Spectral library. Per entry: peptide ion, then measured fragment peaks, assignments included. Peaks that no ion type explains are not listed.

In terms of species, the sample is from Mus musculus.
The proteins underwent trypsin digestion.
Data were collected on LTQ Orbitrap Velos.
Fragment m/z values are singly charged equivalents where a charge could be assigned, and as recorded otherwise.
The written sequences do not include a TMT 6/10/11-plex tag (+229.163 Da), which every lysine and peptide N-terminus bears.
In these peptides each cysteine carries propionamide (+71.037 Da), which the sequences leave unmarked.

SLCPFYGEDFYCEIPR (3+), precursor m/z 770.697
1) 120.081 [23] [Imm-F]
2) 136.076 [67] [Imm-Y]
3) 175.119 [9] [y1]
4) 230.171 [5] [whole tag]
5) 255.148 [5] [y2-NH3]
6) 272.173 [29] [y2]
7) 385.257 [8] [y3]
8) 430.289 [19] [b2]
9) 465.167 [5] [int. YGED]
10) 514.300 [6] [y4]
11) 576.341 [5] [a3]
12) 604.334 [100] [b3]
13) 688.344 [30] [y5]
14) 701.388 [6] [b4]
15) 820.466 [10] [a5]
16) 848.458 [54] [b5]
17) 851.407 [16] [y6]
18) 998.481 [10] [y7]
19) 999.492 [10] [y7 iso1]
20) 1011.523 [8] [b6]
21) 1113.497 [19] [y8]
22) 1242.546 [9] [y9]
23) 1299.572 [53] [y10]
24) 1312.623 [12] [b9]
25) 1462.618 [11] [y11]
Match confidence: high, 99%

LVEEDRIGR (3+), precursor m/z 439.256
1) 102.055 [5] [Imm-E]
2) 112.087 [1] [Imm-R-NH3]
3) 175.119 [3] [y1]
4) 230.170 [2] [whole tag]
5) 232.141 [3] [y2]
6) 242.652 [1] [y4-NH3 2+]
7) 300.168 [1] [y5-NH3 2+]
8) 315.258 [1] [a1]
9) 343.255 [7] [b1]
10) 345.225 [5] [y3]
11) 442.324 [7] [b2]
12) 484.298 [2] [y4-NH3]
13) 501.327 [9] [y4]
14) 571.369 [9] [b3]
15) 599.327 [4] [y5-NH3]
16) 616.354 [14] [y5]
17) 672.414 [1] [a4]
18) 700.409 [8] [b4]
19) 745.396 [4] [y6]
20) 815.437 [4] [b5]
21) 971.537 [2] [b6]
22) 973.513 [2] [y8]
23) 1315.756 [100] [parent]
Match confidence: high, 99%

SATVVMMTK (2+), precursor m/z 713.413
1) 201.126 [3] [int. TV]
2) 230.174 [100] [whole tag]
3) 289.213 [8] [a1]
4) 317.208 [18] [b1]
5) 360.250 [10] [a2]
6) 376.283 [24] [y1]
7) 388.246 [20] [b2]
8) 461.301 [8] [a3]
9) 471.285 [4] [b3-H2O]
10) 477.333 [18] [y2]
11) 489.295 [39] [b3]
12) 560.370 [15] [a4]
13) 570.355 [7] [b4-H2O]
14) 588.367 [45] [b4]
15) 608.375 [21] [y3]
16) 687.436 [47] [b5]
17) 739.414 [29] [y4]
18) 818.478 [26] [b6]
19) 838.486 [24] [y5]
20) 937.559 [7] [y6]
21) 949.515 [12] [b7]
22) 1038.609 [3] [y7]
23) 1109.649 [6] [y8]
24) 1425.844 [61] [parent]
Match confidence: high, 99%